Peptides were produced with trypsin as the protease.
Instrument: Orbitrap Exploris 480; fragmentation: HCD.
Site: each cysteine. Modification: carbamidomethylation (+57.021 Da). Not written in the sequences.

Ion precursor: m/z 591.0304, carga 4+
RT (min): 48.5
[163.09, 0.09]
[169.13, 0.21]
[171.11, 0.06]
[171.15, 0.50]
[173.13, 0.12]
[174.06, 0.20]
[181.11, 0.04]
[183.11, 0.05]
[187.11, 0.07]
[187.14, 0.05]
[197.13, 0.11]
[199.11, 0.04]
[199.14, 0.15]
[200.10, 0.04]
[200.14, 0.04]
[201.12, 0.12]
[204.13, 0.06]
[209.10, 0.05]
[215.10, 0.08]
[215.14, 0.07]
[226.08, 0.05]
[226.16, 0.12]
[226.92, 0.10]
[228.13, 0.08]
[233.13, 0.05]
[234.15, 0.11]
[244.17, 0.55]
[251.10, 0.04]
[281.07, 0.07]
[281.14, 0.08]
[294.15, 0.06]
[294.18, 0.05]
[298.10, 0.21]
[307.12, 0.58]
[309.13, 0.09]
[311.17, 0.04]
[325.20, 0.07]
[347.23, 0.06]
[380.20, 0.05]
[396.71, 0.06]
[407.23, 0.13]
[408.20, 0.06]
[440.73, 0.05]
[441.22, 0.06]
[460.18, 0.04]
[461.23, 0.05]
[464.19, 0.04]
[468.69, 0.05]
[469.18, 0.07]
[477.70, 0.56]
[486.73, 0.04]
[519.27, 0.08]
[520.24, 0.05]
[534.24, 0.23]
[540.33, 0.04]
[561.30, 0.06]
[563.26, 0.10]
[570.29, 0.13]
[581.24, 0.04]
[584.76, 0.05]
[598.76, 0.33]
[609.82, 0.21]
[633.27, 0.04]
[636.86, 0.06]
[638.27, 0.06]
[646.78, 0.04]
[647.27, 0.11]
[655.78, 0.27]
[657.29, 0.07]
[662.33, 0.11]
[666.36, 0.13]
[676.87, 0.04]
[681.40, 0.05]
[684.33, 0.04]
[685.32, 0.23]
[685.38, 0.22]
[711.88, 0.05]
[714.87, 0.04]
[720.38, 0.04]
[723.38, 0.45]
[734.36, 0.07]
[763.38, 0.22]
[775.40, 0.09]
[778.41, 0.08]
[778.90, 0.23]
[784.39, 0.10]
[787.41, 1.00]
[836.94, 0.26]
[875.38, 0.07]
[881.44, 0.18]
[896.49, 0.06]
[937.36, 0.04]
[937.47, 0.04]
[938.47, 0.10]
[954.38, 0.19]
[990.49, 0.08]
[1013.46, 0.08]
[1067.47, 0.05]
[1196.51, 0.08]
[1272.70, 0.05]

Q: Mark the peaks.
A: 226.16 is y2-H2O, 244.17 is y2, 298.10 is b2, 407.23 is y3, 441.22 is y7^2, 468.69 is b8-H2O^2, 469.18 is b8-NH3^2, 477.70 is b8^2, 534.24 is b9^2, 570.29 is y4, 598.76 is b10^2, 646.78 is b11-H2O^2, 647.27 is b11-NH3^2, 655.78 is b11^2, 685.32 is y5, 734.36 is y19^3, 784.39 is y6, 881.44 is y7, 937.36 is b8-NH3, 938.47 is y8, 954.38 is b8, 1067.47 is b9, 1196.51 is b10

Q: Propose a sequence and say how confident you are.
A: CHGERQADIENLGPVN(+0.98)YYPK
Probability correct: 98%